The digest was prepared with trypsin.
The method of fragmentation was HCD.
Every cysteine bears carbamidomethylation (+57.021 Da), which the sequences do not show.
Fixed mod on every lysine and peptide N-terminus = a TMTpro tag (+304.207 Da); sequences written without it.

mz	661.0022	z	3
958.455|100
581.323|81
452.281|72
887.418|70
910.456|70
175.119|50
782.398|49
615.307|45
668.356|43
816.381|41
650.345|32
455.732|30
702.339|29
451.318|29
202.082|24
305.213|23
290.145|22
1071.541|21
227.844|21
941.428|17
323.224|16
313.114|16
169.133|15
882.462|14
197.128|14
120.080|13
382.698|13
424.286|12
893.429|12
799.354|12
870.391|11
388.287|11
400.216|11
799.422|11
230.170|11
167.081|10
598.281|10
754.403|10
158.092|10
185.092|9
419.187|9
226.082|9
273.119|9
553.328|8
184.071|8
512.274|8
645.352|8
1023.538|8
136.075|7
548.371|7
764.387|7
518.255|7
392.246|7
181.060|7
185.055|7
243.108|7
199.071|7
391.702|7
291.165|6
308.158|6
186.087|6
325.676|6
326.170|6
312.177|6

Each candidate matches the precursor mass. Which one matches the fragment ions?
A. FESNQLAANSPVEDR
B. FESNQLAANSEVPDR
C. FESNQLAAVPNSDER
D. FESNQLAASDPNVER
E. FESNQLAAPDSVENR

Answer: A

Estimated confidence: high, 99%
Peak identities: Imm-F = 120.080, y(1)-NH3 = 158.092, internal-SP-H2O = 167.081, internal-PV-CO = 169.133, y(1) = 175.119, internal-SN-H2O = 184.071, internal-SP = 185.092, internal-AN = 186.087, internal-PV = 197.128, internal-SN = 202.082, internal-NQ = 243.108, y(2)-NH3 = 273.119, y(2) = 290.145, cleaved tag = 305.213, y(5)++ = 308.158, internal-PVE = 326.170, y(3) = 419.187, a(1) = 424.286, b(1) = 452.281, y(4) = 518.255, a(2) = 553.328, b(2) = 581.323, y(5)-NH3 = 598.281, y(5) = 615.307, b(3)-H2O = 650.345, b(3) = 668.356, y(6) = 702.339, a(4) = 754.403, b(4)-H2O = 764.387, b(4) = 782.398, y(7)-NH3 = 799.354, y(7) = 816.381, y(8)-NH3 = 870.391, a(5) = 882.462, y(8) = 887.418, b(5)-NH3 = 893.429, b(5) = 910.456, y(9)-NH3 = 941.428, y(9) = 958.455, b(6) = 1023.538, y(10) = 1071.541